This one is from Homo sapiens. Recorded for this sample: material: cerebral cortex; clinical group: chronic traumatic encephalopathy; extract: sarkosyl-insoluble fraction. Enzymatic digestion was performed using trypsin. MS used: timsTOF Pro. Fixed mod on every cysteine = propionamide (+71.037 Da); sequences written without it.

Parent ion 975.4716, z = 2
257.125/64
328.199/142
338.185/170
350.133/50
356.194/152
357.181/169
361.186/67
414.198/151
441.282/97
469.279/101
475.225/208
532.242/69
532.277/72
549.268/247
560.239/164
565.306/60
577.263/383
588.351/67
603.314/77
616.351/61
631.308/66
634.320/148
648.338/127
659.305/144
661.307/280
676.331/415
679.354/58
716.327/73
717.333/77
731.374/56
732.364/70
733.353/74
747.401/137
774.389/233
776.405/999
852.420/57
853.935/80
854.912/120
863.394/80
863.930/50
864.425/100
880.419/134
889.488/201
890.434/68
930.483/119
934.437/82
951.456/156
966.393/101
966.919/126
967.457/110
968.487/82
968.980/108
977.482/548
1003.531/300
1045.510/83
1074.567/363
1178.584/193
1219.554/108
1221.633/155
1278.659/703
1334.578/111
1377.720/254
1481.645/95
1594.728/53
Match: AQGVLFDCDGVLWNGER 99%
Calculated mass: 1948.9101 Da
Precursor error: +9.5 ppm
Intensity explained: 22%
Backbone bonds with an ion: 11 of 16
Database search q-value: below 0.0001
From protein: Chronophin (PDXP, Q96GD0)
Protein positions: 19-35
Observed mass: 1948.929 Da
Order not fixed by the main ion series: A1-G3, G10-V11, G15-R17
Identified fragments: {"y5": 661.307, "y6": 774.389, "y4": 475.225, "b4-H2O": 338.185, "b4": 356.194, "a4": 328.199, "y8": 930.483, "y11": 1334.578, "y10": 1219.554, "b5": 469.279, "a5": 441.282, "y12": 1481.645, "y9": 1045.510, "y3": 361.186, "a6": 588.351, "b3": 257.125, "b6": 616.351, "b7": 731.374, "y13": 1594.728}